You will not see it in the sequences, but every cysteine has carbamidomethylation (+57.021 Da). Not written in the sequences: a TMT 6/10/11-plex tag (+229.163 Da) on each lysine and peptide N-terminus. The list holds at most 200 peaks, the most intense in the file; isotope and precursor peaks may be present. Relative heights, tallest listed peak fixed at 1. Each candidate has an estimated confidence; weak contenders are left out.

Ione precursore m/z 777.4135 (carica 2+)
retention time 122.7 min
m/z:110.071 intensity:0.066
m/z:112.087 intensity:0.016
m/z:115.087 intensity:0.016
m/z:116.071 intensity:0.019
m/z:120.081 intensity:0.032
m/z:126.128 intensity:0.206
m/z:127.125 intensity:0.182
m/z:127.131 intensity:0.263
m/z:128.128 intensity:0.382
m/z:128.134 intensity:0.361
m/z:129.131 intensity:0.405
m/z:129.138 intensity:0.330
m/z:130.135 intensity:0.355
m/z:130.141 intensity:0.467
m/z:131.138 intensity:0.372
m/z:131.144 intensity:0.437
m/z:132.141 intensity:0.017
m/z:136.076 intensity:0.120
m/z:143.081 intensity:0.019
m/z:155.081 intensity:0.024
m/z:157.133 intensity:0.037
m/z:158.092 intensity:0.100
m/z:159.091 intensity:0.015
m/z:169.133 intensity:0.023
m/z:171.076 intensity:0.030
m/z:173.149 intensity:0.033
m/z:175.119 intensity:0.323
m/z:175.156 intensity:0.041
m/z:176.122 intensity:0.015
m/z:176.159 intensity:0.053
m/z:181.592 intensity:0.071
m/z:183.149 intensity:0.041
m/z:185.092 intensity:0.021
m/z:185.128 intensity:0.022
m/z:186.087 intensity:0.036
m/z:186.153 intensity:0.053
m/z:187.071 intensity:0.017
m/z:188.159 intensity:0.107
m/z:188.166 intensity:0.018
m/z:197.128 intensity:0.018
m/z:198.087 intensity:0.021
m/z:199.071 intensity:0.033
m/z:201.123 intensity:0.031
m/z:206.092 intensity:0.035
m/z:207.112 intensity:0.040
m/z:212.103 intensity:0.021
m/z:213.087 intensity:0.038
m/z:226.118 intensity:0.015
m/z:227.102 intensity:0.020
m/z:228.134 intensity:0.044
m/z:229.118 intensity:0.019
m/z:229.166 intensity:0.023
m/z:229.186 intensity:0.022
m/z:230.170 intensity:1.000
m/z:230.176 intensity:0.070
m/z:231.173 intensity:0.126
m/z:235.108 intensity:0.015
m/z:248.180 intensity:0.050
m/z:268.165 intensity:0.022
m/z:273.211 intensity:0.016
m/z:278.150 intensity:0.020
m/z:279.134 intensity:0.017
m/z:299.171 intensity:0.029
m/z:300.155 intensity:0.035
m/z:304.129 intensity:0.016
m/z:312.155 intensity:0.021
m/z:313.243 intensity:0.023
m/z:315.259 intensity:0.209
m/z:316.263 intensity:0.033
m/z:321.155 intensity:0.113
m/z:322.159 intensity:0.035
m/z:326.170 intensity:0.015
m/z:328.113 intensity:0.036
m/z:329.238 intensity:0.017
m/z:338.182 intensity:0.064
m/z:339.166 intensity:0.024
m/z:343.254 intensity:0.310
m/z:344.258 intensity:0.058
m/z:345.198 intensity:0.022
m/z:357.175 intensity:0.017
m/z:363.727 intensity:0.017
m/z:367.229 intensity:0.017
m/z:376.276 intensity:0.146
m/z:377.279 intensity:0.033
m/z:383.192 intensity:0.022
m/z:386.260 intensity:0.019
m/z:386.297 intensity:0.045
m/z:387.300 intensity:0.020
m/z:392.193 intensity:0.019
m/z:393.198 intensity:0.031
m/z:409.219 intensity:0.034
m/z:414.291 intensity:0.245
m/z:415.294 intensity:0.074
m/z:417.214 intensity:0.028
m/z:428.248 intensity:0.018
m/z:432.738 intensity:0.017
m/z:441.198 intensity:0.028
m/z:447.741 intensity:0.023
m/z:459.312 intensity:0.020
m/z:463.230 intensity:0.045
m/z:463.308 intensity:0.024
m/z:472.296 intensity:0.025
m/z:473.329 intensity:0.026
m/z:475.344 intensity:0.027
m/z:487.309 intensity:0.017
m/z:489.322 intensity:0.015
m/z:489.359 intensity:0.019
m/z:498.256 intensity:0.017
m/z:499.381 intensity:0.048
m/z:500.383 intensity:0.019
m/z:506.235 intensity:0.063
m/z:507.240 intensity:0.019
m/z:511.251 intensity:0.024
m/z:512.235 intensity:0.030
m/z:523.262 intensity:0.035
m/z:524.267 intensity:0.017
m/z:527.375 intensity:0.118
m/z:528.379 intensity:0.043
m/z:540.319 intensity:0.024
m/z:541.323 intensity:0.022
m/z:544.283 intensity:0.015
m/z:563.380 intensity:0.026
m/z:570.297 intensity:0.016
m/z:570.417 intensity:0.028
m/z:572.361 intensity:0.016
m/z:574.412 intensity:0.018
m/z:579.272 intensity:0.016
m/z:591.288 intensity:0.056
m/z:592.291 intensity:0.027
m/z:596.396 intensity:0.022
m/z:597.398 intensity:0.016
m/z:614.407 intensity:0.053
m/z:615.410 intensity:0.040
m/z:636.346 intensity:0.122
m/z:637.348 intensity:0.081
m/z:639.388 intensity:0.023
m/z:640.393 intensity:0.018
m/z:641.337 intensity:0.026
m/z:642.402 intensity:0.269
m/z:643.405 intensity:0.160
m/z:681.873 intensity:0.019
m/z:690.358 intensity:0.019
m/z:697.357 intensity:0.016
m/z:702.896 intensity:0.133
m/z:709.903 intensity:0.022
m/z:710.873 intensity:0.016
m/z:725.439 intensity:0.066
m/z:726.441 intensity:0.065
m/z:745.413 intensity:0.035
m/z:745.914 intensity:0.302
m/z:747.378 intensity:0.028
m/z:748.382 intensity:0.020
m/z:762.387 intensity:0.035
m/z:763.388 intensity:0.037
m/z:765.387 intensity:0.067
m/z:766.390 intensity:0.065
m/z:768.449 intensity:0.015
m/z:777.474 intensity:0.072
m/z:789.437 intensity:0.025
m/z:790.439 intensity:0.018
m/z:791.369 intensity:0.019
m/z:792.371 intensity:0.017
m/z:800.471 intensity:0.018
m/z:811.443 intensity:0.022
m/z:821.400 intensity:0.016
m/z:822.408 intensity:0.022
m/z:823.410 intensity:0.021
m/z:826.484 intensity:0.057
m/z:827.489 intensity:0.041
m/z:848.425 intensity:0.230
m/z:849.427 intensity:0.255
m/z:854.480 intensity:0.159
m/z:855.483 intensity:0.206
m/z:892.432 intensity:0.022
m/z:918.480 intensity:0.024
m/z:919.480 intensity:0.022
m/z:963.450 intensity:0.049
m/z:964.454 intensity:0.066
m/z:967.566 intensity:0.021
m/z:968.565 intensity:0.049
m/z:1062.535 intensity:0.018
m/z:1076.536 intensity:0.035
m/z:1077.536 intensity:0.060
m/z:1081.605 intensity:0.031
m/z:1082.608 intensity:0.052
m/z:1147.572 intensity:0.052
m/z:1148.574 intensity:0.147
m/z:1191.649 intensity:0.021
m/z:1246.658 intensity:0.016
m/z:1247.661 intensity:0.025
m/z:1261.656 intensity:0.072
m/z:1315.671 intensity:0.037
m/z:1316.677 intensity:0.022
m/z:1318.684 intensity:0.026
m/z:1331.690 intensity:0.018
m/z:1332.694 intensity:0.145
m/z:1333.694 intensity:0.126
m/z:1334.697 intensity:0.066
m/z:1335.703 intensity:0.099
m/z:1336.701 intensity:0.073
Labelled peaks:
y1 +R	175.119
y2 +Y	338.182
y3 +A	409.219
y4 +N	523.262
y5 +I	636.346
y6 +E	765.387
b1 +L	343.254
b2 +A	414.291
b3 +L	527.375
b4 +D	642.402
b5 +M[Oxidation]	789.437
b6 +E	918.480
y1-NH3	158.092
y2-NH3	321.155
y3-NH3	392.193
y4-NH3	506.235
y6-H2O	747.378
y7-CH4SO	848.425
y8-CH4SO	963.450
y9-CH4SO	1076.536
y10-CH4SO	1147.572
b5-CH4SO	725.439
b6-CH4SO	854.480
b7-CH4SO	967.566
b8-CH4SO	1081.605
a1	315.259
a2	386.297
a3	499.381
a4	614.407
precursor-CH4SO++	745.413
int(INA)	299.171
int(ALD)	300.155
int(EIN-H2O)	339.166
int(EIN)	357.175
R-NH3 immonium	112.087
Y immonium	136.076
cleaved tag	230.170
tag reporter	126.128
tag reporter	127.125
tag reporter	127.131
tag reporter	128.128
tag reporter	128.134
tag reporter	129.131
tag reporter	129.138
tag reporter	130.135
tag reporter	130.141
tag reporter	131.138
tag reporter	131.144
tag reporter M+1	132.141
y1 M+1	176.122
cleaved tag M+1	231.173
a1 M+1	316.263
y2-NH3 M+1	322.159
b1 M+1	344.258
a2 M+1	387.300
b2 M+1	415.294
a3 M+1	500.383
y4-NH3 M+1	507.240
y4 M+1	524.267
b3 M+1	528.379
a4 M+1	615.410
y5 M+1	637.348
b4 M+1	643.405
y6-H2O M+1	748.382
y6 M+1	766.390
b5 M+1	790.439
b6 M+1	919.480
Candidate: LALDM[Oxidation]EINAYR (almost certain, 99%)
Modified residues: oxidation on M5
Calculated mass: 1552.8122 Da
Mass error: +0.1 ppm
Bonds covered: 10 of 10
Measured neutral mass: 1552.812 Da

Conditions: Sample organism: Sus scrofa domesticus. Cleaved with trypsin. Acquisition details: instrument Orbitrap Fusion Lumos, fragmentation HCD.